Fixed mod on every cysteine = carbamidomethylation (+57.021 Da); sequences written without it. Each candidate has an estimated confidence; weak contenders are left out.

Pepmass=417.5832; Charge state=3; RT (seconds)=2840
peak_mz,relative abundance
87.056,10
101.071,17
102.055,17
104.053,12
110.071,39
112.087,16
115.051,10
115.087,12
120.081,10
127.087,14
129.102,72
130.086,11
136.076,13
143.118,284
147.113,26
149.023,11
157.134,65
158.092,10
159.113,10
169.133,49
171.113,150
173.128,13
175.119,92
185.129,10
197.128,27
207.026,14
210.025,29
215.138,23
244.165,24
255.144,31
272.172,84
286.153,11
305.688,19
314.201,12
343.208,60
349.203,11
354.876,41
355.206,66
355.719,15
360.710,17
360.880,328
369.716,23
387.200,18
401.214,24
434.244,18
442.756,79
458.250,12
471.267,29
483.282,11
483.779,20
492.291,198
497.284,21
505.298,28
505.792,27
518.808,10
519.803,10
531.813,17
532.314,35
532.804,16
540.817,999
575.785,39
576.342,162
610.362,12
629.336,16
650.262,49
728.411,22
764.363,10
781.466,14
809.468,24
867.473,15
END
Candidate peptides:
1. VAPVRVGTQAPR - 99%
Modifications: none
Elemental formula: C54H95N19O15
Theoretical neutral mass: 1249.7255 Da
Precursor error: +1.8 ppm
Matched intensity: 69%
Cleavages seen: 9 of 11
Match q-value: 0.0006
Order not fixed by the main ion series: V1-A2, G7-T8
Fragment ions:
101.071 → imm Q
112.087 → imm R-NH3
143.118 → a2
158.092 → y1-NH3
169.133 → int(PV-CO)
171.113 → b2
175.119 → y1
197.128 → int(PV)
255.144 → y2-NH3
272.172 → y2
343.208 → y3
360.880 → y10^3+
434.244 → y8-NH3^2+
442.756 → y8^2+
471.267 → y4
483.282 → y9-H2O^2+
483.779 → y9-NH3^2+
492.291 → y9^2+
531.813 → y10-H2O^2+
540.817 → y10^2+
610.362 → int(PVRVGT)
629.336 → y6
728.411 → y7
867.473 → y8-NH3

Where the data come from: Species in the dataset: Homo sapiens and Mus musculus. The peptides come from proteins digested with trypsin. The measurements were made on Q Exactive.